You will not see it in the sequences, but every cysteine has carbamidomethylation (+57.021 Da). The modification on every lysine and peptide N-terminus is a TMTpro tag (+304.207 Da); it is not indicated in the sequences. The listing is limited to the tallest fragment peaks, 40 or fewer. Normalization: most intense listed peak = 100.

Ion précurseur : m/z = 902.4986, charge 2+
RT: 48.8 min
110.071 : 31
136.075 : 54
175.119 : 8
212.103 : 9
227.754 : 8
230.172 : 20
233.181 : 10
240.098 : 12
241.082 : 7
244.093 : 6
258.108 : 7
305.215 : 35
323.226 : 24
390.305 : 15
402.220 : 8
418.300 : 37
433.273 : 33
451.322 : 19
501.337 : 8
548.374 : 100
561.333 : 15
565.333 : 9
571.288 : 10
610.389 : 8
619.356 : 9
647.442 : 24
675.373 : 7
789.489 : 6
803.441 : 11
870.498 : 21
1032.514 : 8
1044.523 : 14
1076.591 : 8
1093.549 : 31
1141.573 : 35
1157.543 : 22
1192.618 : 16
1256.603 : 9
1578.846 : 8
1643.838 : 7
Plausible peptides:
1. LM(ox)YGQEDVPK | very strong, 99%
Elemental formula: C68[13C]14H132N14[15N]4O24S
Calculated mass: 1802.9734 Da
Protein's organism: Homo sapiens
Measured neutral mass: 1802.983 Da
Order not shown by the fragments: G4-D7
Peak annotations:
136.075,imm(Y)
240.098,int(QE-H2O)
258.108,int(QE)
305.215,cleaved tag
390.305,a1
418.300,b1
451.322,y1
501.337,b2-CH4SO
548.374,y2
565.333,b2
647.442,y3
870.498,p-CH4SO^2+
1076.591,y7
1093.549,b7-CH4SO
1157.543,b7
1192.618,b8-CH4SO
1256.603,b8

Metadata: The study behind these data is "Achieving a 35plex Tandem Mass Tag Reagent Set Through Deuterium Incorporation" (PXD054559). Organism: Homo sapiens. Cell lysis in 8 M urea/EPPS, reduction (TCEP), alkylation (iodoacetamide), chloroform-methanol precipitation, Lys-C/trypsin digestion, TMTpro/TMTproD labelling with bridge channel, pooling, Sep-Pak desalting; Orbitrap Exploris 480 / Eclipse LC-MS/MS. Conditions of this sample: material: cells. Digestion enzyme: trypsin. Fragment ions were generated by HCD.